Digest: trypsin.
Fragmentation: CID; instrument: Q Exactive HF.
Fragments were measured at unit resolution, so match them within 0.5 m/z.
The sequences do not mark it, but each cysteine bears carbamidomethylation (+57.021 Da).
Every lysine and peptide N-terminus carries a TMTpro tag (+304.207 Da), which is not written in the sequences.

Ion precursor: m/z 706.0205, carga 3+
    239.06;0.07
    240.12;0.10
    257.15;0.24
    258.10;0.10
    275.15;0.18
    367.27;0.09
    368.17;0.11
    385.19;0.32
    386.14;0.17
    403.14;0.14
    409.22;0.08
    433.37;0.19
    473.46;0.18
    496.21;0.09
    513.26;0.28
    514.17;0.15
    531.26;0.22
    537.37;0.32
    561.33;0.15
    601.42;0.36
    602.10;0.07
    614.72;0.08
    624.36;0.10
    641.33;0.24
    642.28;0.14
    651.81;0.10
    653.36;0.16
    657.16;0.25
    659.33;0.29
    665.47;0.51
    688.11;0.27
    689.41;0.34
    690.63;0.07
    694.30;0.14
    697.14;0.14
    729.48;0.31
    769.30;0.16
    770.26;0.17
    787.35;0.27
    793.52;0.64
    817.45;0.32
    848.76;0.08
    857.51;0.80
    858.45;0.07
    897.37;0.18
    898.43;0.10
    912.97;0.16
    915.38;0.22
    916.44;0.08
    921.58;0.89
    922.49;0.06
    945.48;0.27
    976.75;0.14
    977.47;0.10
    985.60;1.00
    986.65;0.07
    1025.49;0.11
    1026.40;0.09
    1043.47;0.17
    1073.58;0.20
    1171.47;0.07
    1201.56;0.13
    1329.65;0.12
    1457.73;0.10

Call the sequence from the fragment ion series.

Taking the precursor at m/z 706.0205 with its charge of 3+, we get a neutral mass of 2115.040 Da.

Series: y; read from: C-terminus; start: water plus a proton (19.018):
y2 275.15: +256.13 = a gap consistent with Q + Q
y3 403.14: +127.99 = Q
y4 531.26: +128.12 = Q
y5 659.33: +128.07 = Q
y6 787.35: +128.02 = Q
y7 915.38: +128.03 = Q
y8 1043.47: +128.09 = Q
y9 1171.47: +128.00 = Q
Remaining mass between the last y ion and MH+: 944.58 = residues not identified by this step

b series, read from the N-terminus, beginning at a proton (1.007):
b1 433.37: +432.36 = Q with the terminal +304.21
b2 561.33: +127.96 = Q
b3 689.41: +128.08 = Q
b4 817.45: +128.04 = Q
b5 945.48: +128.03 = Q
b6 1073.58: +128.10 = Q
b7 1201.56: +127.98 = Q
b8 1329.65: +128.09 = Q
b9 1457.73: +128.08 = Q

So far the sequence reads QQQQQQQQQQQQ{256.13}, with masses in place of the unread parts.

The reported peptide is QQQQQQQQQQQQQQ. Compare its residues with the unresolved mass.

Gap 256.13 -> QQ (256.117)
Calculated mass 2115.038 Da; observed 2115.040 Da.

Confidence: 99%
What each peak is: 257.15 -> y2-H2O+ | 275.15 -> y2+ | 385.19 -> y3-H2O+ | 403.14 -> y3+ | 409.22 -> b4++ | 433.37 -> b1+ | 473.46 -> b5++ | 513.26 -> y4-H2O+ | 531.26 -> y4+ | 537.37 -> b6++ | 561.33 -> b2+ | 601.42 -> b7++ | 641.33 -> y5-H2O+ | 659.33 -> y5+ | 665.47 -> b8++ | 689.41 -> b3+ | 729.48 -> b9++ | 770.26 -> y6-NH3+ | 787.35 -> y6+ | 793.52 -> b10++ | 817.45 -> b4+ | 857.51 -> b11++ | 915.38 -> y7+ | 916.44 -> y7+ isotope | 921.58 -> b12++ | 945.48 -> b5+ | 985.60 -> b13++ | 1043.47 -> y8+ | 1073.58 -> b6+ | 1171.47 -> y9+ | 1201.56 -> b7+ | 1329.65 -> b8+ | 1457.73 -> b9+